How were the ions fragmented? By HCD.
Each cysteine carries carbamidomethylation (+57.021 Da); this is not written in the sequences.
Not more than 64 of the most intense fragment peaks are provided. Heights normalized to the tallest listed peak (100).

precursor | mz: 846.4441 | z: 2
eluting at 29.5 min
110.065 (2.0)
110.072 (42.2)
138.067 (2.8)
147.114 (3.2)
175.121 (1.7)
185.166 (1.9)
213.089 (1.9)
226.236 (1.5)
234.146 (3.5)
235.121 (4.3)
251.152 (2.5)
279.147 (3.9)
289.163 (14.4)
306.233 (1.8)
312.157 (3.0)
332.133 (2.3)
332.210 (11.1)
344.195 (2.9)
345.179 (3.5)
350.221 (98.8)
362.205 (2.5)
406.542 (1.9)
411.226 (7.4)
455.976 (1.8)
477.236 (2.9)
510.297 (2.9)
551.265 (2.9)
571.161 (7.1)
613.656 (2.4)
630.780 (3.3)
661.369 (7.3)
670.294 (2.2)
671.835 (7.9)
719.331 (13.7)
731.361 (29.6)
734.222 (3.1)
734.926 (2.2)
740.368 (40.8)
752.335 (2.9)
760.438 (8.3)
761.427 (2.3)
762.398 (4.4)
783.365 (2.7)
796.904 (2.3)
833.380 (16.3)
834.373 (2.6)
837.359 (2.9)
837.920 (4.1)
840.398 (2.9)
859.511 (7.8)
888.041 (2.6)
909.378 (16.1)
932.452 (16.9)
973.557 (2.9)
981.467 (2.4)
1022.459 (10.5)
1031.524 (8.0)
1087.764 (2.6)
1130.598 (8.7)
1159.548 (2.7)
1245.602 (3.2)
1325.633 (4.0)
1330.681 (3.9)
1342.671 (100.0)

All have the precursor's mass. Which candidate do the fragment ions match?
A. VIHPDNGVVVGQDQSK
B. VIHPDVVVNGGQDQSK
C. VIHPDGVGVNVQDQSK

Answer: B

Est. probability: 99%
Peak assignments: 147.114 is y1 | 234.146 is y2 | 362.205 is y3 | 477.236 is y4 | 719.331 is y7 | 833.380 is y8 | 932.452 is y9 | 1031.524 is y10 | 1130.598 is y11 | 1245.602 is y12 | 1342.671 is y13 | 671.835 is y13++ | 740.368 is y14++ | 796.904 is y15++ | 350.221 is b3 | 661.369 is b6 | 760.438 is b7 | 859.511 is b8 | 973.557 is b9 | 1330.681 is b13 | 344.195 is y3-H2O | 345.179 is y3-NH3 | 1325.633 is y13-NH3 | 731.361 is y14-H2O++ | 332.210 is b3-H2O | 185.166 is a2 | 837.920 is prec-NH3++ | 213.089 is PD internal | 235.121 is HP internal | 251.152 is IH internal | 312.157 is PDV internal | 411.226 is PDVV internal | 510.297 is PDVVV internal | 110.072 is imm. H